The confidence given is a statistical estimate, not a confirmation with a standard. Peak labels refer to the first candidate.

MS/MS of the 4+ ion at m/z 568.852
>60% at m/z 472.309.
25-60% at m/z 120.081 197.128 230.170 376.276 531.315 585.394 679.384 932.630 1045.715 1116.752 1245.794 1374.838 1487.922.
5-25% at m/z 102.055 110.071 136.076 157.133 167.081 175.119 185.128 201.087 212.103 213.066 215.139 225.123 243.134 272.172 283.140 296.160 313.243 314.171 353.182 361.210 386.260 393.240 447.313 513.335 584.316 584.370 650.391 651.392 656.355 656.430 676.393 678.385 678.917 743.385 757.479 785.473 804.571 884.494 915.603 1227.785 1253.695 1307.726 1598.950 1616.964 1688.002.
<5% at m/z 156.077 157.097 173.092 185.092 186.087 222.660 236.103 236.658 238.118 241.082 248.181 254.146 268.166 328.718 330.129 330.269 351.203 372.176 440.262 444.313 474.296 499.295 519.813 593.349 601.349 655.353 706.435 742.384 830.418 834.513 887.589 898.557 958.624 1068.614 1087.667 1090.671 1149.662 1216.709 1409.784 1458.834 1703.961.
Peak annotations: 472.309 b2, 1245.794 y7, 230.170 tag ion, 1374.838 y8, 1116.752 y6, 585.394 b3, 1045.715 y5, 376.276 y1, 932.630 y4, 1487.922 y9, 785.473 b5, 1616.964 y10, 804.571 y3, 447.313 y2, 296.160 int. LAE-H2O, 225.123 int. EL-H2O, 656.430 b4, 102.055 immonium E, 1598.950 y10-H2O, 185.128 int. LA, 1688.002 y11, 201.087 int. AE, 243.134 int. EL, 215.139 int. EL-CO, 157.133 int. LA-CO, 1227.785 y7-H2O, 757.479 a5, 915.603 y4-NH3, 314.171 int. LAE, 393.240 b5++, 678.917 y8-H2O++, 444.313 a2, 236.658 b2++, 330.129 int. EEA, 372.176 int. ELE, 328.718 b4++, 898.557 b6, 173.092 int. AE-CO
Top hit: NK(+229.16)LAELEEALQK(+229.16)AK(+229.16)
Confidence: 98%
Mods: a TMT 6/10/11-plex tag on K2, a TMT 6/10/11-plex tag on K12 and a TMT 6/10/11-plex tag on K14
Molecular formula: C93[13C]12H181N22[15N]3O29
Explained intensity: 59%
Bonds covered: 12 of 13
From protein: Keratin, type II cytoskeletal 5 (KRT5, P13647)
Position in protein: 430-443
Order taken from the database: N1-K2

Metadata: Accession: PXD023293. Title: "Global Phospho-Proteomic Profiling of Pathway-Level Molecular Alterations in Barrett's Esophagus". Biological source: Homo sapiens. Sample details: material: esophageal biopsy; multiplexed: Barrett's esophagus, paired adjacent normal and non-Barrett's control biopsies. The proteins had been digested by trypsin. Data acquired on Q Exactive HF-X. Note that fragments of known charge are reported as if singly charged.